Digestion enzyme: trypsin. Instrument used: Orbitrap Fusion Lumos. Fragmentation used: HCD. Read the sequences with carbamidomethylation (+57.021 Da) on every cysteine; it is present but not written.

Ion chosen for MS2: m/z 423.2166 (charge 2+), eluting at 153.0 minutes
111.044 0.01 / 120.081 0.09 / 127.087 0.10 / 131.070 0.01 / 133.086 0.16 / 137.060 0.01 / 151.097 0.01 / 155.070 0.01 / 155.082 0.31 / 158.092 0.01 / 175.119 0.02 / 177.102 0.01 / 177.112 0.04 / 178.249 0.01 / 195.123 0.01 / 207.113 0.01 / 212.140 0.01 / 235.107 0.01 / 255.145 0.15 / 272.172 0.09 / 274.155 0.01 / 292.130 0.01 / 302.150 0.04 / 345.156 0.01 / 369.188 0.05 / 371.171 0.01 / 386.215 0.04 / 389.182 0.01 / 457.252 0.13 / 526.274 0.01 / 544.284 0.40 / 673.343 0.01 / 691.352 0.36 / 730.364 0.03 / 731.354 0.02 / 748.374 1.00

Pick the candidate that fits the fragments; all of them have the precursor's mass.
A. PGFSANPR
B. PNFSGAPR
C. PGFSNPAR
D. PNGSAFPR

Answer: A

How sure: high, 99%
Peak assignments: y(1) (175.119) | y(2) (272.172) | y(3) (386.215) | y(4) (457.252) | y(5) (544.284) | y(6) (691.352) | y(7) (748.374) | b(2) (155.082) | b(3) (302.150) | b(4) (389.182) | y(1)-NH3 (158.092) | y(2)-NH3 (255.145) | y(3)-NH3 (369.188) | y(5)-H2O (526.274) | y(6)-H2O (673.343) | y(7)-H2O (730.364) | y(7)-NH3 (731.354) | b(4)-H2O (371.171) | a(2) (127.087) | a(3) (274.155) | FS-CO internal (207.113) | FS internal (235.107) | GFS internal (292.130) | imm(F) (120.081)